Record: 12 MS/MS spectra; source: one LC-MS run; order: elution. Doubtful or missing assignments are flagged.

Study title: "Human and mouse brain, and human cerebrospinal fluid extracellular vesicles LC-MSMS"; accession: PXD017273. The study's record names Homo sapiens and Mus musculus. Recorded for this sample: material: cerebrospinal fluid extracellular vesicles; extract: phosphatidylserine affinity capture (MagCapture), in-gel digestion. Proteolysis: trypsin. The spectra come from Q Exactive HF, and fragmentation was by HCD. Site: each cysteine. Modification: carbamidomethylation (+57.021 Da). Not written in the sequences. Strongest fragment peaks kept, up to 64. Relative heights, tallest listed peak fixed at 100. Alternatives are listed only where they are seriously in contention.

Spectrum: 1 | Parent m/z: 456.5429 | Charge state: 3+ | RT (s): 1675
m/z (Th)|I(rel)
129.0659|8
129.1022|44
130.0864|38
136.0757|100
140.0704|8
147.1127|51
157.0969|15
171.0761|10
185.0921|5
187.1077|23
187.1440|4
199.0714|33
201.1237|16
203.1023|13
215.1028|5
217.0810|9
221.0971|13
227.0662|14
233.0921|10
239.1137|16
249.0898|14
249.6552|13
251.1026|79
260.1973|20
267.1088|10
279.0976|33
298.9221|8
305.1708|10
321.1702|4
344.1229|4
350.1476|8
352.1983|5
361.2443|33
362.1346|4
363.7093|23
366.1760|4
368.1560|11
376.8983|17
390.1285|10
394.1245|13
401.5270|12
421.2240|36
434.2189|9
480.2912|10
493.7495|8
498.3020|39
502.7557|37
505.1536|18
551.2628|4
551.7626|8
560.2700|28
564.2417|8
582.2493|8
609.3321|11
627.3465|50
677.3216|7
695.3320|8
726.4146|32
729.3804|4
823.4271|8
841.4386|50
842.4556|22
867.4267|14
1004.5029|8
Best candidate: M(ox)TN(deam)YDVEHTIK [99%]
Ions assigned:
m/z 136.08: immonium Y
m/z 251.10: N(deam)Y-CO internal
m/z 147.11: y1+
m/z 627.35: y5+
m/z 841.44: y7+
m/z 129.10: y1-H2O+
m/z 498.30: y4+
m/z 130.09: y1-NH3+
m/z 502.76: y8++
m/z 421.22: y7++
m/z 361.24: y3+
m/z 199.07: TN(deam)-H2O internal
m/z 279.10: N(deam)Y internal
m/z 726.41: y6+
m/z 560.27: y9++
m/z 187.11: DV-CO internal
m/z 363.71: y6++
m/z 260.20: y2+
m/z 239.11: HT internal
m/z 249.09: b2+
m/z 221.10: a2+
m/z 394.12: N(deam)YD internal
m/z 249.66: y4++
m/z 368.16: EHT internal
m/z 609.33: y5-H2O+
m/z 267.11: EH internal
m/z 480.29: y4-H2O+
m/z 305.17: y5-H2O++
m/z 217.08: TN(deam) internal
m/z 350.15: EHT-H2O internal
m/z 823.43: y7-H2O+
m/z 493.75: y8-H2O++
m/z 1004.50: y8+
m/z 185.09: b2-CH4SO+
m/z 215.10: DV internal
m/z 352.20: HTI internal
m/z 551.26: y9-H2O++
m/z 366.18: VEH internal

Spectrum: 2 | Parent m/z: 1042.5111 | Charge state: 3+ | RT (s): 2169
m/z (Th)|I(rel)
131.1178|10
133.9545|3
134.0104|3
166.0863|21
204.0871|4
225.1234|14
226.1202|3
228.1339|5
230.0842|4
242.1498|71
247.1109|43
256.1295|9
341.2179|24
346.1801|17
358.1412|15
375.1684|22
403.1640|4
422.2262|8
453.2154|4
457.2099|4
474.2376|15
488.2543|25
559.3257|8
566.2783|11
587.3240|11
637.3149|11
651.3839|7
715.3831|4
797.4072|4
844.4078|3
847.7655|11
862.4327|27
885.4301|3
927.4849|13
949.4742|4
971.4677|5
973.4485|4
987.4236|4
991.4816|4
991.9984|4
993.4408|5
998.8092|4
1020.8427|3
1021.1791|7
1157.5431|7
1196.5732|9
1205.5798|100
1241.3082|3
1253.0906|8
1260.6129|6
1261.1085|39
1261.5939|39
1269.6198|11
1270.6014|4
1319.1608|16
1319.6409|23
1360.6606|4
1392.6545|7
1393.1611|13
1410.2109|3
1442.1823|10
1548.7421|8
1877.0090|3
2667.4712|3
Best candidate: IQVM(ox)VQPSEDIVRPENGPEQPQAGSSTSK isolated at M+1 [90%]
Ions assigned:
m/z 1205.58: y23++
m/z 242.15: b2+
m/z 247.11: VM(ox) internal
m/z 1261.11: y24-NH3++
m/z 862.43: y9+
m/z 488.25: b4+
m/z 341.22: b3+
m/z 375.17: QVM(ox) internal
m/z 346.18: VM(ox)V internal
m/z 1319.16: y25++
m/z 474.24: QVM(ox)V internal
m/z 225.12: b2-NH3+
m/z 1393.16: y26++ isotope
m/z 587.32: b5+
m/z 1269.62: y24++
m/z 637.31: y7+
m/z 566.28: y6+
m/z 1442.18: y27++
m/z 1196.57: y23-H2O++
m/z 422.23: y4+
m/z 559.33: a5+
m/z 651.38: b6-CH4SO+
m/z 1021.18: precursor-CH4SO+++ isotope
m/z 1392.65: y26++
m/z 1260.61: y24-H2O++
m/z 228.13: QV internal
m/z 1360.66: y26-CH4SO++
m/z 973.45: y10-NH3+
m/z 715.38: b6+
m/z 885.43: y17++
m/z 844.41: y9-H2O+
m/z 226.12: QP internal
m/z 1020.84: precursor-CH4SO+++

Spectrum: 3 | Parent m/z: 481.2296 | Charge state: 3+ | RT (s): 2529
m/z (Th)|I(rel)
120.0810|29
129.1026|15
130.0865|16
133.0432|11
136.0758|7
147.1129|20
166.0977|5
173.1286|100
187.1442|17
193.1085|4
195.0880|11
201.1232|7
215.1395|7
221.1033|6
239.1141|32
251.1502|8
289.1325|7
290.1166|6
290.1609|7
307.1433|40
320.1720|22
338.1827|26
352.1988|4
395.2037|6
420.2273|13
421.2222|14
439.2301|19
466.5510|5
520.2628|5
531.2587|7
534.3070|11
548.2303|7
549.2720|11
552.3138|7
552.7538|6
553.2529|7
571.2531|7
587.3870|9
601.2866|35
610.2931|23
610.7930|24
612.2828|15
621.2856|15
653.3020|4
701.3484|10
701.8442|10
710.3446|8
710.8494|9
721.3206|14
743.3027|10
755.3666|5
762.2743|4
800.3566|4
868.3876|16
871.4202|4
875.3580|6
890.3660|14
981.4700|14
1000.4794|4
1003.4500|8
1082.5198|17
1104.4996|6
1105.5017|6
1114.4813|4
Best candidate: SLHTLFGDELCK, carrying a sodium ion in place of a proton (+21.982 Da) at an undetermined site [90%]
Ions assigned:
m/z 173.13: a2+
m/z 307.14: y2+
m/z 239.11: HT internal
m/z 120.08: immonium F
m/z 338.18: b3+
m/z 320.17: b3-H2O+
m/z 147.11: y1+
m/z 439.23: b4+
m/z 187.14: TL-CO internal
m/z 130.09: y1-NH3+
m/z 621.29: y10++
m/z 129.10: y1-H2O+
m/z 612.28: y10-H2O++
m/z 421.22: b4-H2O+
m/z 890.37: y7+
m/z 420.23: y3+
m/z 534.31: b5-H2O+
m/z 133.04: immonium C(cam)
m/z 743.30: y6+
m/z 1003.45: y8+
m/z 251.15: LH internal
m/z 552.31: b5+
m/z 571.25: y4+
m/z 553.25: y9++ isotope
m/z 201.12: b2+
m/z 289.13: y2-H2O+
m/z 215.14: TL internal
m/z 290.12: y2-NH3+
m/z 221.10: HT-H2O internal
m/z 1105.50: y9+ isotope
m/z 1104.50: y9+
m/z 552.75: y9++
m/z 352.20: LHT internal

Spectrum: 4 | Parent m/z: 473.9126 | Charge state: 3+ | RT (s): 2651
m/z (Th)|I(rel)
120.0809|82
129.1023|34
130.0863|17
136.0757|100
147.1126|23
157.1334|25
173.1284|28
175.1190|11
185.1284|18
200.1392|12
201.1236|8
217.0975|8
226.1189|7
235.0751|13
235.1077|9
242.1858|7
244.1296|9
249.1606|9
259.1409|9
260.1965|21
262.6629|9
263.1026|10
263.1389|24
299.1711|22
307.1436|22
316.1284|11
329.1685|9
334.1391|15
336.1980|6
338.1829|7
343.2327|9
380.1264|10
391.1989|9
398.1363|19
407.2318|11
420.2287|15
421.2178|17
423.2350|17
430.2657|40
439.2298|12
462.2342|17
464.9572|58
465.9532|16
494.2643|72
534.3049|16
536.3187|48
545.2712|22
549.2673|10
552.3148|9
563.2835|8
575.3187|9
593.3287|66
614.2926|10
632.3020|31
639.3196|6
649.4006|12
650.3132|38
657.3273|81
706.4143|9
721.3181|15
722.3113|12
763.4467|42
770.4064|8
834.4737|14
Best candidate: KN(deam)FATSLYSM(ox)IK [99%]
Ions assigned:
m/z 136.08: immonium Y
m/z 120.08: immonium F
m/z 657.33: y5+
m/z 494.26: y4+
m/z 593.33: y5-CH4SO+
m/z 430.27: y4-CH4SO+
m/z 650.31: b6+
m/z 129.10: y1-H2O+
m/z 632.30: b6-H2O+
m/z 173.13: SL-CO internal
m/z 147.11: y1+
m/z 545.27: b5-H2O+
m/z 260.20: y2+
m/z 398.14: YSM(ox) internal
m/z 462.23: b4+
m/z 130.09: y1-NH3+
m/z 334.14: N(deam)FA internal
m/z 235.08: SM(ox) internal
m/z 407.23: y3+
m/z 263.10: N(deam)F internal
m/z 380.13: YSM(ox)-H2O internal
m/z 343.23: y3-CH4SO+
m/z 706.41: y6-CH4SO+
m/z 235.11: N(deam)F-CO internal
m/z 244.13: b2+
m/z 329.17: y5++
m/z 391.20: b3+
m/z 770.41: y6+
m/z 201.12: SL internal
m/z 563.28: b5+
m/z 242.19: y2-H2O+
m/z 226.12: b2-H2O+
m/z 639.32: y5-H2O+

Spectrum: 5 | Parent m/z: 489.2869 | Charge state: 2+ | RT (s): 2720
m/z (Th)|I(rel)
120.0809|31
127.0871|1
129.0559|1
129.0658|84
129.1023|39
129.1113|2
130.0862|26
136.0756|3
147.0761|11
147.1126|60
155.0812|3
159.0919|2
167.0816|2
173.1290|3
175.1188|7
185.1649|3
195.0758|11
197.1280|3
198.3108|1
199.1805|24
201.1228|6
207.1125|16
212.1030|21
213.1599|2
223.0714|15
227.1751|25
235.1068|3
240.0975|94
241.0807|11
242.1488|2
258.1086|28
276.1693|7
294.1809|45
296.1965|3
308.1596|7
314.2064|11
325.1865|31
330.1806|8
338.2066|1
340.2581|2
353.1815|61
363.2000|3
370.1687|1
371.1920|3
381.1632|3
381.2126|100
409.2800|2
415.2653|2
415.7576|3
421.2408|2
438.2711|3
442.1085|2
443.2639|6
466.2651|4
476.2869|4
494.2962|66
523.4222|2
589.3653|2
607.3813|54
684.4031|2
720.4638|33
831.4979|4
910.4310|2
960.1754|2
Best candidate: Q(deam)QILLSFK [65%]; else QQ(deam)ILLSFK [35%]
The fragments leave the site open.
Ions assigned (first sequence):
m/z 381.21: y3+
m/z 240.10: b2-H2O+
m/z 494.30: y4+
m/z 353.18: b3-H2O+
m/z 147.11: y1+
m/z 607.38: y5+
m/z 294.18: y2+
m/z 129.10: y1-H2O+
m/z 720.46: y6+
m/z 120.08: immonium F
m/z 258.11: b2+
m/z 130.09: y1-NH3+
m/z 227.18: IL internal
m/z 199.18: IL-CO internal
m/z 207.11: SF-CO internal
m/z 241.08: b2-NH3+
m/z 314.21: LLS internal
m/z 276.17: y2-H2O+
m/z 201.12: LS internal
m/z 476.29: y4-H2O+
m/z 466.27: b4-H2O+
m/z 831.50: y7-NH3+
m/z 296.20: LLS-H2O internal
m/z 363.20: y3-H2O+
m/z 371.19: b3+
m/z 415.76: y7-H2O++
m/z 173.13: LS-CO internal
m/z 235.11: SF internal
m/z 589.37: y5-H2O+
m/z 340.26: ILL internal
m/z 242.15: QI internal

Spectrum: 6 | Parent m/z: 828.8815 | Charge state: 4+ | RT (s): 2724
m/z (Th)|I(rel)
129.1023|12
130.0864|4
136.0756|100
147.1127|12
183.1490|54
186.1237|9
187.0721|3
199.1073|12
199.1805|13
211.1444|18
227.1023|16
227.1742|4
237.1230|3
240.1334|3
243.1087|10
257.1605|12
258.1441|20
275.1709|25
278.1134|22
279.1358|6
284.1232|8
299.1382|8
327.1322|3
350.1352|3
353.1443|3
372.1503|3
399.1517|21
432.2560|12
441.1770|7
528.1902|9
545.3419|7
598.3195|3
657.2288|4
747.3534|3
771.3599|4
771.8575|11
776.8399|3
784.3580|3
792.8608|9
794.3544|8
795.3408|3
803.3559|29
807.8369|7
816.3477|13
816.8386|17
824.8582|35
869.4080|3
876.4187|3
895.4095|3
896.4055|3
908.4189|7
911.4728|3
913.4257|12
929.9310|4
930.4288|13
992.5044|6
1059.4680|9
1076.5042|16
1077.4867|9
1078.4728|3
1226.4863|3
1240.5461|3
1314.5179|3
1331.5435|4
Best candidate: LLNQEEGEYYNVPIPEGDEEGNM(ox)ELRQ(deam)K isolated at M+2 [30%]; else LLNQEEGEYYNVPIPEGDEEGN(deam)M(ox)ELRQK isolated at M+2 [20%]
Ions assigned (first sequence):
m/z 136.08: immonium Y
m/z 824.86: y14++
m/z 399.15: PEGD internal
m/z 258.14: y2-H2O+
m/z 816.35: y14-NH3++
m/z 199.18: a2+
m/z 930.43: y16++ isotope
m/z 147.11: y1+
m/z 913.43: b8+
m/z 432.26: y3+
m/z 129.10: y1-H2O+
m/z 528.19: PEGDE internal
m/z 792.86: y14-CH4SO++
m/z 1059.47: b9-NH3+
m/z 284.12: PEG internal
m/z 545.34: y4+
m/z 441.18: YYN internal
m/z 130.09: y1-NH3+
m/z 929.93: y16++
m/z 227.17: b2+
m/z 896.41: b8-NH3+
m/z 350.14: GEY internal
m/z 598.32: b5+
m/z 895.41: b8-H2O+
m/z 372.15: NQE internal

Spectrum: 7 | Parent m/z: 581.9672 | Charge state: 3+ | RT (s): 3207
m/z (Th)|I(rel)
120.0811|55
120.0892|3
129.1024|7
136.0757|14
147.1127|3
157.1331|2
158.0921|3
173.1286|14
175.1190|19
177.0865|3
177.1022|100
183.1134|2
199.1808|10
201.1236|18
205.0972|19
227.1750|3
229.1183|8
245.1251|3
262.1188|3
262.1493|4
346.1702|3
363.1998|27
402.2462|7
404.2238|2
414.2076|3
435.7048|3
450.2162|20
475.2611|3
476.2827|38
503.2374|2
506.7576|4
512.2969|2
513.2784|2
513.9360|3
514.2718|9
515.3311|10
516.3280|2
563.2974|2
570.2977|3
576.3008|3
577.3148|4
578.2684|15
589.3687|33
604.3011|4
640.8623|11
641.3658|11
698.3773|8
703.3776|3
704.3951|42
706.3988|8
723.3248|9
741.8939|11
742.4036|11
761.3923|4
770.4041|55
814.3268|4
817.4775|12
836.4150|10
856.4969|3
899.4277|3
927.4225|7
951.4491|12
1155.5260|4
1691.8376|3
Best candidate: GFGSDKEAILDIITSR, carrying a sodium ion in place of a proton (+21.982 Da) at an undetermined site [90%]
Ions assigned:
m/z 177.10: a2+
m/z 770.40: y14++
m/z 120.08: immonium F
m/z 704.40: y6+
m/z 476.28: y4+
m/z 589.37: y5+
m/z 363.20: y3+
m/z 175.12: y1+
m/z 205.10: b2+
m/z 201.12: LD-CO internal
m/z 578.27: b11++
m/z 817.48: y7+
m/z 641.37: y11++ isotope
m/z 640.86: y11++
m/z 741.89: y13++
m/z 199.18: IL-CO internal
m/z 229.12: LD internal
m/z 698.38: y12++
m/z 927.42: b9+
m/z 761.39: y14-H2O++
m/z 1155.53: b11+
m/z 262.15: y2+
m/z 814.33: b8+
m/z 899.43: a9+
m/z 513.94: y14+++
m/z 262.12: b3+
m/z 245.13: y2-NH3+
m/z 158.09: y1-NH3+
m/z 227.18: IL internal
m/z 346.17: y3-NH3+

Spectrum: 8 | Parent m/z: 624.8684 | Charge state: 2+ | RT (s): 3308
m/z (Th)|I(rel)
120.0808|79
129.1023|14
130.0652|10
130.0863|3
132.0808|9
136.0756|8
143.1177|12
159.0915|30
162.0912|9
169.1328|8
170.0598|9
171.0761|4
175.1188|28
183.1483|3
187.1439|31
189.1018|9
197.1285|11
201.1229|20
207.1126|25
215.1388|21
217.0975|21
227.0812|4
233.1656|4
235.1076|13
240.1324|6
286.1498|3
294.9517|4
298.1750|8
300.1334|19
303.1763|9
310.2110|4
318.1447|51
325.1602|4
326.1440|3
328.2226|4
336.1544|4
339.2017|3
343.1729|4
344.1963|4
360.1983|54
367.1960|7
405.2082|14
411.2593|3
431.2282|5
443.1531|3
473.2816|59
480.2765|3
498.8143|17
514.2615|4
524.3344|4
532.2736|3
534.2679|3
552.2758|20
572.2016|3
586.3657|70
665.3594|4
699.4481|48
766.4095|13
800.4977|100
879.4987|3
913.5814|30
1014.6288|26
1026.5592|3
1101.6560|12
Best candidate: FSTLTLLLGQR [99%]
Ions assigned:
m/z 800.50: y7+
m/z 120.08: immonium F
m/z 586.37: y5+
m/z 473.28: y4+
m/z 360.20: y3+
m/z 318.14: b3-H2O+
m/z 699.45: y6+
m/z 187.14: TL-CO internal
m/z 913.58: y8+
m/z 175.12: y1+
m/z 1014.63: y9+
m/z 207.11: a2+
m/z 217.10: b2-H2O+
m/z 215.14: TL internal
m/z 498.81: y9-H2O++
m/z 235.11: b2+
m/z 1101.66: y10+
m/z 197.13: TL-H2O internal
m/z 303.18: y2+
m/z 431.23: b4-H2O+
m/z 336.15: b3+
m/z 328.22: LTL internal
m/z 343.17: y3-NH3+
m/z 310.21: LTL-H2O internal
m/z 532.27: b5-H2O+
m/z 286.15: y2-NH3+

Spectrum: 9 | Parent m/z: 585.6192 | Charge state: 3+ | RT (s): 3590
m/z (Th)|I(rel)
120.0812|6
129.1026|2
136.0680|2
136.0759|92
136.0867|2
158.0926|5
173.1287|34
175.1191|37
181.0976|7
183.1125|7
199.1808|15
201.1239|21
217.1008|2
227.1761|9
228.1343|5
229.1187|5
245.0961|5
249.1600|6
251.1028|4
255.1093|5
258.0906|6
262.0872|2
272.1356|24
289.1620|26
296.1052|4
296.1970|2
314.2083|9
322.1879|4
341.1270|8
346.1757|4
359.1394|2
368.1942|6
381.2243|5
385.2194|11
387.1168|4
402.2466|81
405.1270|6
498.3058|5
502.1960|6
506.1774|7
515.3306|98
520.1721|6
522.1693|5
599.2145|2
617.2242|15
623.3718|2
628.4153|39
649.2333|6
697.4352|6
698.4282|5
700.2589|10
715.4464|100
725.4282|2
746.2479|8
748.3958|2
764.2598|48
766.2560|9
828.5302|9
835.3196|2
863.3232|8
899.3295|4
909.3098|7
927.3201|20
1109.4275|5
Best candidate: M(ox)PCTE(me)DYLSLILNR [90%]
Ions assigned:
m/z 715.45: y6+
m/z 515.33: y4+
m/z 136.08: immonium Y
m/z 402.25: y3+
m/z 764.26: b6+
m/z 628.42: y5+
m/z 175.12: y1+
m/z 173.13: LS-CO internal
m/z 289.16: y2+
m/z 272.14: y2-NH3+
m/z 201.12: LS internal
m/z 927.32: b7+
m/z 199.18: LI-CO internal
m/z 617.22: PCTE(me)D internal
m/z 385.22: y3-NH3+
m/z 700.26: b6-CH4SO+
m/z 314.21: LSL internal
m/z 227.18: LI internal
m/z 828.53: y7+
m/z 746.25: b6-H2O+
m/z 341.13: b3-CH4SO+
m/z 863.32: b7-CH4SO+
m/z 506.18: b4+
m/z 183.11: LS-H2O internal
m/z 909.31: b7-H2O+
m/z 181.10: b2-CH4SO+
m/z 258.09: PC internal
m/z 520.17: CTE(me)D internal
m/z 697.44: y6-H2O+
m/z 502.20: PCTE(me) internal
m/z 649.23: b5+
m/z 405.13: b3+
m/z 228.13: LN internal
m/z 1109.43: b9-H2O+
m/z 498.31: y4-NH3+
m/z 245.10: b2+
m/z 158.09: y1-NH3+
m/z 899.33: a7+
m/z 387.12: b3-H2O+
m/z 296.20: LSL-H2O internal
m/z 262.09: CT internal
m/z 359.14: PCT internal
m/z 217.10: a2+

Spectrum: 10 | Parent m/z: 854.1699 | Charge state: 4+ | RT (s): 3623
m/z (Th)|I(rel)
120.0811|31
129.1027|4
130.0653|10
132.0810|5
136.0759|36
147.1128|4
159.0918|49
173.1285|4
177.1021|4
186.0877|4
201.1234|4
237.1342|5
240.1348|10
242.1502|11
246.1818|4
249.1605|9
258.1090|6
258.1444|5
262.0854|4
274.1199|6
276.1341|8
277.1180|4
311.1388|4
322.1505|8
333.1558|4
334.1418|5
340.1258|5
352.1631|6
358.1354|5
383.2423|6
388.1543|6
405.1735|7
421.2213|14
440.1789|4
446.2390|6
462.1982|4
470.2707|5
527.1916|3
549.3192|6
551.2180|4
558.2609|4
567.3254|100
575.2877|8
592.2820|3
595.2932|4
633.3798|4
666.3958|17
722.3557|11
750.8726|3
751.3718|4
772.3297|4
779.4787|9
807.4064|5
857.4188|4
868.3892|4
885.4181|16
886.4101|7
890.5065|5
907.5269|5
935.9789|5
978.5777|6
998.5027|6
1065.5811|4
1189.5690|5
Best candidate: LGFQEFYIQGGDWGSLICTNM(ox)AQLVPSHVK isolated at M+2 [99%]
Ions assigned:
m/z 567.33: y5+
m/z 159.09: immonium W
m/z 136.08: immonium Y
m/z 120.08: immonium F
m/z 666.40: y6+
m/z 885.42: b7+
m/z 421.22: VPSH internal
m/z 722.36: b6+
m/z 242.15: IQ internal
m/z 240.13: GSL-H2O internal
m/z 779.48: y7+
m/z 322.15: PSH internal
m/z 276.13: FQ internal
m/z 575.29: b5+
m/z 446.24: b4+
m/z 383.24: y3+
m/z 549.32: y5-H2O+
m/z 258.11: QE internal
m/z 978.58: y9+
m/z 998.50: b8+
m/z 807.41: y14++
m/z 470.27: y4+
m/z 907.53: y8+
m/z 890.51: y8-NH3+
m/z 358.14: QGGD internal
m/z 237.13: HV internal
m/z 935.98: y17++
m/z 258.14: GSL internal
m/z 868.39: b7-NH3+
m/z 147.11: y1+
m/z 186.09: QG internal
m/z 333.16: GFQ internal
m/z 558.26: b5-NH3+
m/z 857.42: a7+
m/z 129.10: y1-H2O+
m/z 246.18: y2+
m/z 311.14: FY internal
m/z 751.37: y13++ isotope
m/z 173.13: SL-CO internal
m/z 277.12: EF internal
m/z 262.09: CT internal
m/z 462.20: GFQE internal
m/z 201.12: SL internal
m/z 750.87: y13++

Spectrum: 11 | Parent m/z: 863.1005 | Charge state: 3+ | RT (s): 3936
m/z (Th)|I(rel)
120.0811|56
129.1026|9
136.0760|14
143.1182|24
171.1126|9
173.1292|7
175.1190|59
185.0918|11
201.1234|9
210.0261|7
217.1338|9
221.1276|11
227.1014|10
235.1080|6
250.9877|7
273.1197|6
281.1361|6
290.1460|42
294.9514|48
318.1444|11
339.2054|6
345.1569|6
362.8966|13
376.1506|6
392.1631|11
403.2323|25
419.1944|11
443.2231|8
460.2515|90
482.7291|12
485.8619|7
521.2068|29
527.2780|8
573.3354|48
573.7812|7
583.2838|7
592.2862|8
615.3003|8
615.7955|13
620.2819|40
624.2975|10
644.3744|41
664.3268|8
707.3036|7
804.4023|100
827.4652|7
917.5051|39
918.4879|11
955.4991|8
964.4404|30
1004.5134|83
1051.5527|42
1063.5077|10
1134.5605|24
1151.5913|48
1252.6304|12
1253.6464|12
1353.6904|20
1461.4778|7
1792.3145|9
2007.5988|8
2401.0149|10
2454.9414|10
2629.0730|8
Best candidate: AVPFM(ox)EVSSLGVTTFSLCALGIDR isolated at M+1 [99%]
Ions assigned:
m/z 804.40: y7+
m/z 460.25: y4+
m/z 1004.51: y9+
m/z 175.12: y1+
m/z 120.08: immonium F
m/z 573.34: y5+
m/z 1151.59: y10+
m/z 290.15: y2+
m/z 644.37: y6+
m/z 964.44: b9+
m/z 521.21: PFM(ox)E internal
m/z 403.23: y3+
m/z 143.12: a2+
m/z 1134.56: b11+
m/z 1353.69: y12+
m/z 1252.63: y11+
m/z 392.16: PFM(ox) internal
m/z 171.11: b2+
m/z 201.12: SL internal
m/z 443.22: y4-NH3+
m/z 173.13: SL-CO internal
m/z 707.30: PFM(ox)EVS internal
m/z 376.15: M(ox)EV internal
m/z 235.11: FS internal
m/z 273.12: y2-NH3+
m/z 345.16: LCA internal

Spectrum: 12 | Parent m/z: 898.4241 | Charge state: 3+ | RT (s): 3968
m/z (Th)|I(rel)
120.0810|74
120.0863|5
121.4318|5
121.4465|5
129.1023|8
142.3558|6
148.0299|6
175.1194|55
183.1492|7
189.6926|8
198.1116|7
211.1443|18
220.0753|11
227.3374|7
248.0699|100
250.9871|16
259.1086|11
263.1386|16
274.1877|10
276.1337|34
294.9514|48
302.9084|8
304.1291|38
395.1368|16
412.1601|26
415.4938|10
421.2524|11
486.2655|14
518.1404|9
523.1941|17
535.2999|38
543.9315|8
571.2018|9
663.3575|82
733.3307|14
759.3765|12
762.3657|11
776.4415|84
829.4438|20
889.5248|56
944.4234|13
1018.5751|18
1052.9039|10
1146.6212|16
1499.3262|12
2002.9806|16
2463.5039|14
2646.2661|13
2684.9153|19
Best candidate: SCFQPLFQFEDM(ox)QEIIQNFVR isolated at M+1 [99%]
Ions assigned:
m/z 248.07: b2+
m/z 776.44: y6+
m/z 663.36: y5+
m/z 120.08: immonium F
m/z 889.52: y7+
m/z 175.12: y1+
m/z 535.30: y4+
m/z 276.13: FQ internal
m/z 211.14: PL internal
m/z 1018.58: y8+
m/z 523.19: b4+
m/z 395.14: b3+
m/z 1146.62: y9+
m/z 733.33: b6+
m/z 421.25: y3+
m/z 220.08: a2+
m/z 274.19: y2+
m/z 183.15: PL-CO internal